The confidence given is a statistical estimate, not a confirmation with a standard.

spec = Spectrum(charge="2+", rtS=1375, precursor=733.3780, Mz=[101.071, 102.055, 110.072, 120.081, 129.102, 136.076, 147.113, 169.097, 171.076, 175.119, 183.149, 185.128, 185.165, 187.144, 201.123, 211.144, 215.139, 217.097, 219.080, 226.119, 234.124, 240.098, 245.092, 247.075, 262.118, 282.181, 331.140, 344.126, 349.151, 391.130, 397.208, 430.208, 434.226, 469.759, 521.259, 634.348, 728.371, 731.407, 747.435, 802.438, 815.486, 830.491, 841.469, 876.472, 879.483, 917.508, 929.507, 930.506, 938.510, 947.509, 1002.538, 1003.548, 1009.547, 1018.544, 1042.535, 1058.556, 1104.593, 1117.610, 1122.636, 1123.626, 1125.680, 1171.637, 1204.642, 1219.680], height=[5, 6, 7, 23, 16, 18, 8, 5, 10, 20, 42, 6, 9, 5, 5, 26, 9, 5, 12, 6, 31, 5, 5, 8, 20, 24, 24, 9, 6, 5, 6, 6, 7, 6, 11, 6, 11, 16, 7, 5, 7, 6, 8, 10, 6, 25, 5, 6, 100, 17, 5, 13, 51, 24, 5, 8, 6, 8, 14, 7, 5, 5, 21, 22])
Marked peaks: y1 +K at 147.113, y4 +SAE at 434.226, y5 +S at 521.259, y6 +L at 634.348, y7 +L at 747.435, y8 +E at 876.472, y9 +A at 947.509, y10 +A at 1018.544, y11 +V at 1117.610, y12 +S at 1204.642, b2 +NF at 262.118, b3 +S at 349.151, y1-H2O at 129.102, y9-H2O at 929.507, b2-NH3 at 245.092, b3-H2O at 331.140, b4-H2O at 430.208, a2 at 234.124, E immonium at 102.055, F immonium at 120.081
Sequence: NFSVAAELLSSAEK
Est. probability: 99%
Lower-ranked matches: none in contention
PTMs: none
Monoisotopic mass: 1464.7460 Da
Backbone bonds with an ion: 10 of 13
Source protein: ATP-dependent transcriptional regulator (VC_A0051, Q9KNB4)
Residues: 274-287
Organism: Vibrio cholerae
Residues the ladder does not order: N1-F2, S11-E13

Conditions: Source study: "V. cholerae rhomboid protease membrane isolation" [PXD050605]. The sample was obtained from Vibrio cholerae O1 biovar El Tor str. N16961. Sample details: strain: N16961; material: membrane fraction; fraction: gel band 10. Enzymatic digestion was performed using trypsin. Instrument | Orbitrap Fusion Lumos.